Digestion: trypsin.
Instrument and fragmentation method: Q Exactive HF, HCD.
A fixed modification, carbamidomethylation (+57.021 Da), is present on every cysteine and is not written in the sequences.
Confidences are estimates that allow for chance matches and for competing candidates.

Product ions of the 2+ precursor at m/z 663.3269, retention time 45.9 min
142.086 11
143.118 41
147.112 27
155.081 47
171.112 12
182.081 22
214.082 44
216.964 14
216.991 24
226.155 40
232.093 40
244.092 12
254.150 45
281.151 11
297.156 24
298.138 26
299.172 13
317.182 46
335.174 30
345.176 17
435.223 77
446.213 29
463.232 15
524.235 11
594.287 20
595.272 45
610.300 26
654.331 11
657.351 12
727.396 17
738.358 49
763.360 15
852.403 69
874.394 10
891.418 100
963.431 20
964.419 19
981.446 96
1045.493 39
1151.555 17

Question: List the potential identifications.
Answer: APEPAEPAQPGVY (confidence 0.90)

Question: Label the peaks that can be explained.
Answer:
mz,ion
182.081,y1
254.150,internal PGV
281.151,y2
297.156,internal PAQ
298.138,b3
435.223,y4
524.235,internal PEPAE
594.287,internal PAEPAQ
595.272,b6
763.360,b8
874.394,b9-NH3
891.418,b9
1045.493,b11

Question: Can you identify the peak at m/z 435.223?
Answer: m/z 435.223 represents y4, namely the last 4 residues (PGVY), charge 1+.

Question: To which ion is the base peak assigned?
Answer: m/z 891.418 is identified as b9, representing the first 9 residues (APEPAEPAQ), charge 1+.